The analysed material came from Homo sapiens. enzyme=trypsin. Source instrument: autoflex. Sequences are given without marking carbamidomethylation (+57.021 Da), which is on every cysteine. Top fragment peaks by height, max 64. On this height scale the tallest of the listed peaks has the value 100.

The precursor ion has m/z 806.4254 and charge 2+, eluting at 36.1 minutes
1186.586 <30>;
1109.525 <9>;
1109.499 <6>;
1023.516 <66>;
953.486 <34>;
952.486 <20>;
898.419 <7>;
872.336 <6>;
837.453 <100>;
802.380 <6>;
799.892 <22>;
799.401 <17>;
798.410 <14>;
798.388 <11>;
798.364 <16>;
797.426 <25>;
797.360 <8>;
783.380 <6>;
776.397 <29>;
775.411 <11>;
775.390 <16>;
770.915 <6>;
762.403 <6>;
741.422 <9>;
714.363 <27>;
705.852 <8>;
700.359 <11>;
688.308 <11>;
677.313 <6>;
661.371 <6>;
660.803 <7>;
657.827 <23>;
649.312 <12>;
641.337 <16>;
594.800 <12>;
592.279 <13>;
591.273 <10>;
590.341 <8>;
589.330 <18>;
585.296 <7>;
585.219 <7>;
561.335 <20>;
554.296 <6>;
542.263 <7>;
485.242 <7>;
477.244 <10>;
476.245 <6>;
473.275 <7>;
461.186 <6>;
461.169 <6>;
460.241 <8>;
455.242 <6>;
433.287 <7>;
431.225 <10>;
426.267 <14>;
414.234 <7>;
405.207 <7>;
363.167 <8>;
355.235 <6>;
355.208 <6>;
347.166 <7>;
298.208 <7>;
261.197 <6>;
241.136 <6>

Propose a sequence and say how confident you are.
ALLQYADPVSAQHAK
Chance of being right: 99%

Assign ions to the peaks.
837.45 -> y8+, 1023.52 -> y10+, 953.49 -> b9-H2O+, 1186.59 -> y11+, 714.36 -> y13++, 797.43 -> prec-H2O++, 657.83 -> y12++, 952.49 -> y9+, 561.34 -> a5+, 589.33 -> b5+, 775.39 -> b7+, 641.34 -> y6+, 426.27 -> b4+, 649.31 -> y12-NH3++, 363.17 -> internal QYA, 705.85 -> y13-NH3++, 298.21 -> b3+, 554.30 -> y5+, 762.40 -> y14-NH3++, 476.25 -> internal LQYA, 770.92 -> y14++, 355.24 -> internal LLQ, 355.21 -> y3+

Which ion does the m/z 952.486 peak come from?
At m/z 952.486 the ion is y9+, which denotes the last 9 residues (DPVSAQHAK), charge 1+.

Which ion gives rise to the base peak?
The peak at m/z 837.453 belongs to y8+, i.e. the last 8 residues (PVSAQHAK), charge 1+.